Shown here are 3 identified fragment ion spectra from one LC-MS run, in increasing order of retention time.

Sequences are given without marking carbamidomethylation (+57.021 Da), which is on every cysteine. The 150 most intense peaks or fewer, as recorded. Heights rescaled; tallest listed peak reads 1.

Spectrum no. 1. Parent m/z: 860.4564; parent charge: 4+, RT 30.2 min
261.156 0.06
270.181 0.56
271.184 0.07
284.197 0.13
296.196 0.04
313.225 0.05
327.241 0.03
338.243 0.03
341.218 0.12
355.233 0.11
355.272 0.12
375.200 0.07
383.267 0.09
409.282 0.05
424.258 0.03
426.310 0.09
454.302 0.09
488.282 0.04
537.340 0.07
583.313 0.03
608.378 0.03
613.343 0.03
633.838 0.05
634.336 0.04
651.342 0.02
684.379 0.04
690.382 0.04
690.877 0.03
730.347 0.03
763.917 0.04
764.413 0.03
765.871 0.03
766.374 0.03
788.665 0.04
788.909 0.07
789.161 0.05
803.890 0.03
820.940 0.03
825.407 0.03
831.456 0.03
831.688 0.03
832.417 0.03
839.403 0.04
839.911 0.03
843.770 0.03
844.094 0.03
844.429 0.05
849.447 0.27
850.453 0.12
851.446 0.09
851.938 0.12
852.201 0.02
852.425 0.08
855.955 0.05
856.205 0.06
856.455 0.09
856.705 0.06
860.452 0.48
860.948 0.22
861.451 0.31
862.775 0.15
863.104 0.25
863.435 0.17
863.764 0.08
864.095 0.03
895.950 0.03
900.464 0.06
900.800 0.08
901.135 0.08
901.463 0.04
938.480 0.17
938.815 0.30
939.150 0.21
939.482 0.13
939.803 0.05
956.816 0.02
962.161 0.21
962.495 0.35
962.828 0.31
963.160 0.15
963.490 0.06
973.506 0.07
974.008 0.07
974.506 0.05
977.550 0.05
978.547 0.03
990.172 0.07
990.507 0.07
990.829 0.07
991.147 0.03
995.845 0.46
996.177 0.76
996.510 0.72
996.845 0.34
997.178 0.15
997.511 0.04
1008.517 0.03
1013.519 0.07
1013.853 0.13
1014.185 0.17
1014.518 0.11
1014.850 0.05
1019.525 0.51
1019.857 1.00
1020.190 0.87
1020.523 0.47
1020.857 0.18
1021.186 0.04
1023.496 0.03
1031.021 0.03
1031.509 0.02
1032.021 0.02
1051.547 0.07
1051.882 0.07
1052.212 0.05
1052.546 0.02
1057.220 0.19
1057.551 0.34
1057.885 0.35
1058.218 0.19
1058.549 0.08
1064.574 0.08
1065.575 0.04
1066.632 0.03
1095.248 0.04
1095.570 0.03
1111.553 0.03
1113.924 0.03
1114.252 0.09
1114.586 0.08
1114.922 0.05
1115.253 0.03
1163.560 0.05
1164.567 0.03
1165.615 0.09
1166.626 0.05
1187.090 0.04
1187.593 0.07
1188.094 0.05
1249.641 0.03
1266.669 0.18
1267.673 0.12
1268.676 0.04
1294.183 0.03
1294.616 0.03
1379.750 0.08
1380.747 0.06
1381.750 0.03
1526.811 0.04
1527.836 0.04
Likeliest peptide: VGLLATANIGRPNTN[Deamidated]GSQFFITTSKPTYLNNK - fairly confident
Annotated peaks:
1019.857,y28^3 13C
1020.190,y28^3 13C2
996.177,y27^3 13C
996.510,y27^3 13C2
270.181,b3
1019.525,y28^3
860.452,precursor^4
1020.523,y28^3 13C3
995.845,y27^3
962.495,y26^3 13C
1057.885,y29^3 13C2
996.845,y27^3 13C3
1057.551,y29^3 13C
962.828,y26^3 13C2
938.815,y25^3 13C
849.447,y7
863.104,y23^3 13C
939.150,y25^3 13C2
962.161,y26^3
1057.220,y29^3
1058.218,y29^3 13C3
1266.669,y11
938.480,y25^3
863.435,y23^3 13C2
862.775,y23^3
963.160,y26^3 13C3
284.197,int(GLL)
939.482,y25^3 13C3
355.272,a4
1267.673,y11 13C
850.453,y7 13C
355.233,int(GLLA)
1114.252,y31^3 13C
454.302,b5
383.267,b4
426.310,a5
856.455,precursor-NH3^4 13C
1165.615,y10
1064.574,y9
901.135,y24^3 13C2
1114.586,y31^3 13C2
1379.750,y12
900.800,y24^3 13C
863.764,y23^3 13C3
271.184,b3 13C
974.008,y17^2 13C
973.506,y17^2
1187.593,y21^2 13C
375.200,y3
537.340,b6-H2O
856.205,precursor-NH3^4
856.705,precursor-NH3^4 13C2
261.156,y2
900.464,y24^3
1380.747,y12 13C
855.955,precursor-H2O^4
1114.922,y31^3 13C3
633.838,y11^2
974.506,y17^2 13C2
977.550,y8
1166.626,y10 13C
1188.094,y21^2 13C2
634.336,y11^2 13C
690.382,y12^2
1065.575,y9 13C
1187.090,y21^2
488.282,y4
1268.676,y11 13C2
1526.811,y13
901.463,y24^3 13C3
763.917,y13^2
1066.632,b11
608.378,b7-H2O
764.413,y13^2 13C
832.417,y7-NH3
1031.021,y18^2
1113.924,y31^3
1381.750,y12 13C2
978.547,y8 13C
1249.641,y11-NH3
843.770,y22^3
583.313,y10^2
651.342,y5

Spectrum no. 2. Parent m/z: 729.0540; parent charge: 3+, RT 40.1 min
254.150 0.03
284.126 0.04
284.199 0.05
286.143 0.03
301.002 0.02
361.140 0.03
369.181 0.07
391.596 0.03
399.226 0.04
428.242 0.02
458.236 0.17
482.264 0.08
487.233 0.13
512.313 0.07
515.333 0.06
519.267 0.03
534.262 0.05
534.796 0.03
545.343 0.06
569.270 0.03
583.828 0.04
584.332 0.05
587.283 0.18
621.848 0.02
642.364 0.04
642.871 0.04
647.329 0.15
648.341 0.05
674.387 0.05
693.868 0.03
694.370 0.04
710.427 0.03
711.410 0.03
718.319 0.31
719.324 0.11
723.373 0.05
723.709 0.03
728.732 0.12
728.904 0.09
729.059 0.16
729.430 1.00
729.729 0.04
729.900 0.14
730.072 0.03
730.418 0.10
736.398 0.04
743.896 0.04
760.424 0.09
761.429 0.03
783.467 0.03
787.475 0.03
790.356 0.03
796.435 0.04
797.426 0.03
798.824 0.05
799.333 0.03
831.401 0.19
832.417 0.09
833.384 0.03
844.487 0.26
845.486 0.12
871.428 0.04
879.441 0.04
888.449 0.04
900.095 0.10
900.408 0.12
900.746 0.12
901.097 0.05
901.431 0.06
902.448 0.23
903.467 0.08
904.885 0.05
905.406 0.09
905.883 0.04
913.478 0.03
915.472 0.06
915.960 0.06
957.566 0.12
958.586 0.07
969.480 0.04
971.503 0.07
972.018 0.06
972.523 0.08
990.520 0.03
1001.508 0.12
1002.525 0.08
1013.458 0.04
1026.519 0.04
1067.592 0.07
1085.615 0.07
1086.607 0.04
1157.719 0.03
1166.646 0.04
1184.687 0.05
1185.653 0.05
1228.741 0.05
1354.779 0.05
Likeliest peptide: IIGIDLGTTNSVVAIMEGREP - fairly confident
Annotated peaks:
718.319,y6
902.448,y8
831.401,y7
587.283,y5
458.236,y4
729.059,precursor^3
1001.508,y9
719.324,y6 13C
1067.592,b11-H2O
512.313,b5
971.503,y19-NH3^2
284.199,b3
723.373,precursor-NH3^3
1354.779,b14
1166.646,b12-H2O
399.226,int(IGID)
783.467,b8
569.270,y5-H2O
723.709,precursor-NH3^3 13C
286.143,int(GID)

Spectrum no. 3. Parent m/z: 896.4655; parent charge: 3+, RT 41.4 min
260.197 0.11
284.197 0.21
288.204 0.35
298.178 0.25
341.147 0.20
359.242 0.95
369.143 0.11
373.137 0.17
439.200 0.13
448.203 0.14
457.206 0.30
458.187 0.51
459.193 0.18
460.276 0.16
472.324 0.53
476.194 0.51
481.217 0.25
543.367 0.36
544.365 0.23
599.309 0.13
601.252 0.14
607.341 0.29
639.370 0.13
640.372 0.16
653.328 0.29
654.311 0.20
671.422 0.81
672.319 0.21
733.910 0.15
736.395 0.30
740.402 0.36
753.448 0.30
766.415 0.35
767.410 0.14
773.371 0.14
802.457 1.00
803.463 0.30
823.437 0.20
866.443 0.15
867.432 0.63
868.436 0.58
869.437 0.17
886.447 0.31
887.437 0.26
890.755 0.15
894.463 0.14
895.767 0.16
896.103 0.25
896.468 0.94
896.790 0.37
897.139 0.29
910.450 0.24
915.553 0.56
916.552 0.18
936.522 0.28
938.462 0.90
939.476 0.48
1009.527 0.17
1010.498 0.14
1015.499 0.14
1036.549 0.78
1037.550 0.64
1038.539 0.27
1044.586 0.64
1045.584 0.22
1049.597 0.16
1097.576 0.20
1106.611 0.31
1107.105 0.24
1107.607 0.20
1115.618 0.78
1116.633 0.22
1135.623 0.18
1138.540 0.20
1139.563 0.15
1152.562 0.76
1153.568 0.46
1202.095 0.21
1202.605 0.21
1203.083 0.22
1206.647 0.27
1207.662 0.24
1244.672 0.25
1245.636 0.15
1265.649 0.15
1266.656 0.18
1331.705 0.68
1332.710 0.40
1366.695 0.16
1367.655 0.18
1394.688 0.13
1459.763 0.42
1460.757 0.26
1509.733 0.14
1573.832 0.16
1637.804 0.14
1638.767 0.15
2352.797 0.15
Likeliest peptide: TDTSAPVTITQIQSEAELMQALAIR - confident
Annotated peaks:
802.457,y7
359.242,y3
896.468,precursor^3
671.422,y6
1115.618,y10
1331.705,y12
1044.586,y9
915.553,y8
472.324,y4
458.187,b5-H2O
476.194,b5
1459.763,y13
1332.710,y12 13C
543.367,y5
288.204,y2
1106.611,y20^2
886.447,b9
803.463,y7 13C
1460.757,y13 13C
1244.672,y11
298.178,int(PVT)
1107.105,y20^2 13C
544.365,y5 13C
1045.584,y9 13C
672.319,b7
654.311,b7-H2O
1107.607,y20^2 13C2
916.552,y8 13C
459.193,b5-H2O 13C
640.372,int(PVTITQ)
448.203,a5
773.371,b8

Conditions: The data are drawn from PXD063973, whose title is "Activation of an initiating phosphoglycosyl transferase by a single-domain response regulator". The sample was prepared from Myxococcus xanthus DK 1622. Cells grown exponentially in 1% CTT broth; whole-cell SLS lysis, trypsin digest and DIA, or biotin labelling, streptavidin pull-down and on-bead digest with DDA; nanoLC C18, Orbitrap Exploris 480, HCD. The protein sample was treated with trypsin for digestion. Setup: Orbitrap Exploris 480, HCD.